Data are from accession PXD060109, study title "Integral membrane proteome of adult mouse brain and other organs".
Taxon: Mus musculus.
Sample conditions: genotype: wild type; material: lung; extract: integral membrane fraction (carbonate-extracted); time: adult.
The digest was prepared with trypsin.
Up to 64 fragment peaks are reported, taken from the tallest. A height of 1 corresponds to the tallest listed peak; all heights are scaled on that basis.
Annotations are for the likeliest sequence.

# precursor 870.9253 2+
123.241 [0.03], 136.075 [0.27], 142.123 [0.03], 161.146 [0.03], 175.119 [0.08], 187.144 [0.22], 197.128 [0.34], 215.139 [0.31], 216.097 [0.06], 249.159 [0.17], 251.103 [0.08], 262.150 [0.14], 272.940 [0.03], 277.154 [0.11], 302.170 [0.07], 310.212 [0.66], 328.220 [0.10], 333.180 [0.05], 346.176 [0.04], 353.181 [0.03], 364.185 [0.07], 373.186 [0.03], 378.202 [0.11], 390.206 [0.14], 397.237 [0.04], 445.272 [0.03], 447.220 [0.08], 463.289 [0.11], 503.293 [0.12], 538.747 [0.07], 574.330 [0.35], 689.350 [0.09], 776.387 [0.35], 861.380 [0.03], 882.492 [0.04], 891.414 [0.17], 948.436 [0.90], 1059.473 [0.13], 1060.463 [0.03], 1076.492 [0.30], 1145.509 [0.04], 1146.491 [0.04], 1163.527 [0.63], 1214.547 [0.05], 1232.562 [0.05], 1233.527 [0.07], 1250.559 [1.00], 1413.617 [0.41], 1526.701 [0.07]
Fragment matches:
175.119 y1 +R
262.150 y2 +S
390.206 y3 +Q
503.293 y4 +L
574.330 y5 +A
689.350 y6 +D
776.387 y7 +S
891.414 y8 +D
948.436 y9 +G
1076.492 y10 +Q
538.747 y10^2+
1163.527 y11 +S
1250.559 y12 +S
1413.617 y13 +Y
1526.701 y14 +L
215.139 b2 +IT
328.220 b3 +L
373.186 y3-17
1059.473 y10-17
1145.509 y11-18
1146.491 y11-17
1233.527 y12-17
197.128 b2-18
310.212 b3-18
187.144 a2
216.097 SQ internal
249.159 LY-28 internal
251.103 YS internal
277.154 LY internal
346.176 LYS-18 internal
364.185 LYS internal
378.202 TLY internal
136.075 Imm-Y
Likeliest peptide: ITLYSSQGDSDALQSR
Reliability: very high, 99%
Alternatives: n/a
PTMs: none
Formula: C72H117N21O29
Theoretical neutral mass: 1739.8326 Da
Mass error: +2.0 ppm
Explained intensity: 91%
Bonds covered: 14 of 15
Protein match: Laminin subunit alpha-3 (Lama3, Q61789)
Protein positions: 800-815
Taxon: Mus musculus
Measured neutral mass: 1739.836 Da
Stretches of unproven order: I1-T2